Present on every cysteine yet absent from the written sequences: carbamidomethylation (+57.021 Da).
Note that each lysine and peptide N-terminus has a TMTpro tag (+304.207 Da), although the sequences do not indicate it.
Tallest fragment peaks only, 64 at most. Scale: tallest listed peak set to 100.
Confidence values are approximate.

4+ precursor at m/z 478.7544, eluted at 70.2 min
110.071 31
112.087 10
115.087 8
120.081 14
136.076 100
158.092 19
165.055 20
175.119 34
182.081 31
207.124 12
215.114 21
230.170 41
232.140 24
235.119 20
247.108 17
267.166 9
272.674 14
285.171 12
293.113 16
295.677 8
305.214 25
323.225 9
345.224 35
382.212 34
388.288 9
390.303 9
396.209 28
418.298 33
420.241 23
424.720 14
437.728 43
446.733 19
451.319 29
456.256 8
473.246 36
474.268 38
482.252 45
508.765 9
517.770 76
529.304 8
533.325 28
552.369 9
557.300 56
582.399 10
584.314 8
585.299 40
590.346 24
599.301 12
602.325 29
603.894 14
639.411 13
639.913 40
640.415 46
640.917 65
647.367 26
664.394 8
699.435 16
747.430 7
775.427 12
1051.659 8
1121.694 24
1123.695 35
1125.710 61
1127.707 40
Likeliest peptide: DHPHTAAYLQELGR
Probability: 99%
Theoretical neutral mass: 1910.9923 Da | Matched intensity: 50% | Backbone bonds with an ion: 12 of 13 | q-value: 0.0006 | Species: Homo sapiens | Measured neutral mass: 1910.988 Da | Residues the ladder does not order: P3-H4
Assignments: 136.08 immonium Y, 517.77 b7++, 557.30 b2, 482.25 b6++, 437.73 b5-H2O++, 585.30 y5-NH3, 474.27 y4, 473.25 b6-H2O++, 345.22 y3, 175.12 y1, 110.07 immonium H, 602.33 y5, 396.21 b4++, 305.21 whole tag, 232.14 y2, 420.24 b1, 215.11 y2-NH3, 235.12 internal HP, 158.09 y1-NH3, 446.73 b5++, 207.12 internal HP-CO, 599.30 b8++, 112.09 immonium R-NH3, 508.77 b7-H2O++, 584.31 y5-H2O, 529.30 a2, 456.26 y4-H2O

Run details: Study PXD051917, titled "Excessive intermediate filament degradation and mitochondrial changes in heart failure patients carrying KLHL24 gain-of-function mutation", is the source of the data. The sample is from Homo sapiens. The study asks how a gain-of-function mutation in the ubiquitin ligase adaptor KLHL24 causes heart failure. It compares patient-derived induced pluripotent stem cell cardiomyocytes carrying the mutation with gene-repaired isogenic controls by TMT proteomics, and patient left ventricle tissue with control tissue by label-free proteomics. Proteins were cut into peptides with trypsin. MS instrument: Orbitrap Exploris 480 | fragmentation: HCD.